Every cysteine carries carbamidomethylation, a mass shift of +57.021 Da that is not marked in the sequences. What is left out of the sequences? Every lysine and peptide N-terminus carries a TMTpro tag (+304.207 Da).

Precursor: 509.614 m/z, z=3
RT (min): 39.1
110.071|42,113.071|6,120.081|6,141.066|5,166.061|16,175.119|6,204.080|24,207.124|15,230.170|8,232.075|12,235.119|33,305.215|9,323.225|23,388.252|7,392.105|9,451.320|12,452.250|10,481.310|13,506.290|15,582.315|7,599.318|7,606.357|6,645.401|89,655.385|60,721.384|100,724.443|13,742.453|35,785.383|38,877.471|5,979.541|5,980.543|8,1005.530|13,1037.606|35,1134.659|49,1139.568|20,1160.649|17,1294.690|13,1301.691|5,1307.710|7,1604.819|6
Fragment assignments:
- 110.07: immonium H
- 120.08: immonium F
- 305.22: tag ion
- 451.32: y1
- 452.25: b1
- 599.32: b2
- 606.36: b3-CH4SO
- 645.40: y3
- 721.38: b4-CH4SO
- 724.44: y4-H2O
- 742.45: y4
- 785.38: b4
Proposed peptide: M(ox)FADPHGK (99%)
Modifications: oxidation on M1; Molecular formula: C56[13C]14H109N13[15N]4O18S; Intensity explained: 45%; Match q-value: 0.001

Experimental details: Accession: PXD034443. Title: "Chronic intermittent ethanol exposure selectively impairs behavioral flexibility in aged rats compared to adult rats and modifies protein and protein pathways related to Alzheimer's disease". Material from Rattus norvegicus was analysed. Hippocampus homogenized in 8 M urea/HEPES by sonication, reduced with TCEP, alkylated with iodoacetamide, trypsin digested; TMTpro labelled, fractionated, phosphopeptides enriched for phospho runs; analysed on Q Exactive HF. Experimental condition: material: hippocampus; time: young adult (8 weeks old at start); tmt mix: ethanol gavage and water gavage rats; fraction: 4. enzyme=trypsin. Data acquired on Q Exactive HF.